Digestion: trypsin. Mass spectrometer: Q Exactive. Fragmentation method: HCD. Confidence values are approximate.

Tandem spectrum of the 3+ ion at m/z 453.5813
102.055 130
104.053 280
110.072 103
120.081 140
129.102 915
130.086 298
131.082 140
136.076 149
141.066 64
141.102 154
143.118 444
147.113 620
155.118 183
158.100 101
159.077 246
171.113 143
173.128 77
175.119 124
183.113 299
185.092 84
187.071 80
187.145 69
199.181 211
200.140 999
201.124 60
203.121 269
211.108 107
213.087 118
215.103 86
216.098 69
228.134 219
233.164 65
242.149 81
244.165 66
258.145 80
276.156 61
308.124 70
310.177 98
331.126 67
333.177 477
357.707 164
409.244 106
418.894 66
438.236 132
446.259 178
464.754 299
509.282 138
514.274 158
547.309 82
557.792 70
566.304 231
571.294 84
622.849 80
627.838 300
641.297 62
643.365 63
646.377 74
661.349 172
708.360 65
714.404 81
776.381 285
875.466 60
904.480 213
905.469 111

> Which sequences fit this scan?
NLNLKDNTIGEK
Conf.: confident
Other possibilities: none in contention

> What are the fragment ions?
200.140 -> a_2, 129.102 -> y_1-H2O, 147.113 -> y_1, 333.177 -> y_3, 130.086 -> y_1-NH3, 776.381 -> y_7, 566.304 -> y_10²⁺, 228.134 -> b_2, 904.480 -> y_8, 446.259 -> y_4, 661.349 -> y_6, 509.282 -> y_9²⁺, 438.236 -> b_4-NH3, 102.055 -> Imm-E, 211.108 -> b_2-NH3, 547.309 -> y_5, 258.145 -> y_2-H2O, 622.849 -> y_11²⁺, 557.792 -> y_10-NH3²⁺, 331.126 -> internal-DNT, 276.156 -> y_2

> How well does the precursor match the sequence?
Against the calculated m/z of 453.5807, the error is +1.4 ppm.

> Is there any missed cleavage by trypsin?
The missed-cleavage count is 1, with no cut after K5.